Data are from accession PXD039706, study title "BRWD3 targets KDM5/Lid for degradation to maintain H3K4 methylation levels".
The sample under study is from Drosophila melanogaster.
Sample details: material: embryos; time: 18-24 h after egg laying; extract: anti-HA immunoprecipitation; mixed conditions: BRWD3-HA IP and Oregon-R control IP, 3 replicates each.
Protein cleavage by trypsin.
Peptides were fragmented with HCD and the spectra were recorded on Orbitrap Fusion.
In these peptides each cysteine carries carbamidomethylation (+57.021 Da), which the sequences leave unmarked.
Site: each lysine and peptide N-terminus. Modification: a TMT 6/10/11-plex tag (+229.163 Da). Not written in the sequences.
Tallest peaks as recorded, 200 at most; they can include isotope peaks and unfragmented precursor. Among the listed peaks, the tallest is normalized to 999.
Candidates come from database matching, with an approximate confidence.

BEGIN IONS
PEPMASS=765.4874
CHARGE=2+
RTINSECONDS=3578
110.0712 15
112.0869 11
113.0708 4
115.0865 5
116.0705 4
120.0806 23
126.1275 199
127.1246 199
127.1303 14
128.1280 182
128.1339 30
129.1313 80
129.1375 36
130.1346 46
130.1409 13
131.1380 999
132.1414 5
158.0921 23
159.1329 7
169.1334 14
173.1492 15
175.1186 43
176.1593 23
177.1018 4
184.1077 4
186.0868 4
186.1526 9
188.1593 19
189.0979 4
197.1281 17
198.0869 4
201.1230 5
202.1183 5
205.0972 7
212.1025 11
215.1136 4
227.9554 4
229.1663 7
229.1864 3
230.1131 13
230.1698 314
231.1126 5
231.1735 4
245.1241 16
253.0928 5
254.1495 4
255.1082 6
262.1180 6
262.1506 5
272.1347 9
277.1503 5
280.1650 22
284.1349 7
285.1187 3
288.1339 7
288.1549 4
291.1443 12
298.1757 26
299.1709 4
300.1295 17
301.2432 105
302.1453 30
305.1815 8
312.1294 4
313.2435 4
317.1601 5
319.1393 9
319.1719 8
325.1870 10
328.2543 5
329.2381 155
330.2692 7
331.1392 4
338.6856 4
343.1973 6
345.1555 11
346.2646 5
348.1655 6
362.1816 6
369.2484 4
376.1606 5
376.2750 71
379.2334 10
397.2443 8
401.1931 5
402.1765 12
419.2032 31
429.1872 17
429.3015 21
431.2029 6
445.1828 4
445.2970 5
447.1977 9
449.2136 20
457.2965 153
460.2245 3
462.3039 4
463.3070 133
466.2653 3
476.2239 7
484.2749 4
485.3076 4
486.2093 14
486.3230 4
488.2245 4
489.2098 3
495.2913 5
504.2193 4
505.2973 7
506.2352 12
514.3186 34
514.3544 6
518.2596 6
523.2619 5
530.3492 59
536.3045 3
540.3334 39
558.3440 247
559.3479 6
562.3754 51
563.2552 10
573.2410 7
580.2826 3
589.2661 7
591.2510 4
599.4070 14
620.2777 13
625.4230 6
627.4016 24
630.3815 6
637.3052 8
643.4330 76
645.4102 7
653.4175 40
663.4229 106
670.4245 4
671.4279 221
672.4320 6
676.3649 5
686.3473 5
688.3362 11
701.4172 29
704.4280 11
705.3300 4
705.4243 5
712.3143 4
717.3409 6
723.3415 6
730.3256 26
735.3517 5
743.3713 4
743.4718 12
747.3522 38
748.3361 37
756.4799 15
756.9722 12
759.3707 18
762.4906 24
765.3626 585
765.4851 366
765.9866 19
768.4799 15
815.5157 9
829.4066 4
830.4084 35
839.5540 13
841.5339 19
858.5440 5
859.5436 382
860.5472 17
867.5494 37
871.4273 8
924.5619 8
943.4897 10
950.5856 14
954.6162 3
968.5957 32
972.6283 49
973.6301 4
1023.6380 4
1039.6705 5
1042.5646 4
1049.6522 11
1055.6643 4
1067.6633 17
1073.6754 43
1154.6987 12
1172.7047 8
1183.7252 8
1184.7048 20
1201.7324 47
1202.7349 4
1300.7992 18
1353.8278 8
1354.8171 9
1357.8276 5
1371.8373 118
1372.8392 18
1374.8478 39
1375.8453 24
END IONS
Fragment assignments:
ion	m/z
tag reporter	126.1275
tag reporter	127.1246
tag reporter	127.1303
tag reporter	128.1280
tag reporter	128.1339
tag reporter	129.1313
tag reporter	129.1375
tag reporter	130.1346
tag reporter	130.1409
tag reporter	131.1380
tag reporter M+1	132.1414
int. PV-CO	169.1334
int. PV	197.1281
int. VT	201.1230
int. QT-CO	202.1183
int. QT-H2O	212.1025
int. QT	230.1131
cleaved tag	230.1698
cleaved tag M+1	231.1735
int. PVT-H2O	280.1650
int. TVS	288.1549
int. PVT	298.1757
a1	301.2432
int. QTL-H2O	325.1870
b1	329.2381
int. QTL	343.1973
y1	376.2750
int. PVTV	397.2443
a2	429.3015
y2-H2O	445.2970
b2	457.2965
y2	463.3070
int. PVTVS	484.2749
a3	530.3492
b3-H2O	540.3334
b3	558.3440
b3 M+1	559.3479
y3	562.3754
a4	643.4330
y4-H2O	645.4102
b4-H2O	653.4175
y4	663.4229
b4	671.4279
b4 M+1	672.4320
parent-H2O++	756.4799
parent-NH3++	756.9722
y5	762.4906
parent++	765.4851
parent++ M+1	765.9866
b5	768.4799
a6	839.5540
y6-H2O	841.5339
y6	859.5436
y6 M+1	860.5472
b6	867.5494
b7-H2O	950.5856
y7-H2O	954.6162
b7	968.5957
y7	972.6283
y7 M+1	973.6301
a8	1039.6705
b8-H2O	1049.6522
y8-H2O	1055.6643
b8	1067.6633
y8	1073.6754
b9	1154.6987
y9-H2O	1183.7252
y9-NH3	1184.7048
y9	1201.7324
y9 M+1	1202.7349
Call: VQTLPVTVSK
How sure: 0.99
Mods: only the fixed ones | Monoisotopic mass: 1528.9594 Da | Mass error: +0.5 ppm | Matched intensity: 71% | Bonds covered: 9 of 9 | Species: Drosophila melanogaster